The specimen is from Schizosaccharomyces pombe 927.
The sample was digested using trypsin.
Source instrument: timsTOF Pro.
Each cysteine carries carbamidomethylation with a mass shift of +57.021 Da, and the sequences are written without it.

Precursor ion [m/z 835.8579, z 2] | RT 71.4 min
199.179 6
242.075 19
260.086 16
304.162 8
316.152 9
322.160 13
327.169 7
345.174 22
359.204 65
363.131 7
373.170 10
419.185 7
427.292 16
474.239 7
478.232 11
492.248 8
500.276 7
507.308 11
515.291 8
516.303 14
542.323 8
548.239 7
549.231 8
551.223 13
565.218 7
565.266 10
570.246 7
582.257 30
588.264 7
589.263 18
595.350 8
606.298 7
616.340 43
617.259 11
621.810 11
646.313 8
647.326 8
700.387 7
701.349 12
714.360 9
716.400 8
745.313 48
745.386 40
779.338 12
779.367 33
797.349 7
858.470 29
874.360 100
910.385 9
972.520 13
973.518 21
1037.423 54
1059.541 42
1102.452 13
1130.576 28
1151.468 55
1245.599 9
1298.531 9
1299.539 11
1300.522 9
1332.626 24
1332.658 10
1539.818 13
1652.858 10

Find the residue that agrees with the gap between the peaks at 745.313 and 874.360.
Observed difference: 129.047. Matching residue: glutamate (E). Residue mass: 129.043.

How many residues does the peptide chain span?
13 residues in total.

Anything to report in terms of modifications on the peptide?
No, none to report.

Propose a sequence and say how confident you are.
{"GSDIFNYEYYDER": "99%"}

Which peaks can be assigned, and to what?
ion	m/z
b3-H2O	242.075
b3	260.086
y2	304.162
int. SDI	316.152
b4	373.170
y3	419.185
y4-NH3	565.218
y4	582.257
b6-NH3	617.259
y5	745.313
b7-H2O	779.338
b7	797.349
y6	874.360
y7	1037.423
y8	1151.468
y9	1298.531
y9 iso1	1299.539

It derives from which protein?
Transmembrane 9 superfamily protein C1105.08 (SPBC1105.08, Q9Y819), residues 59 to 71.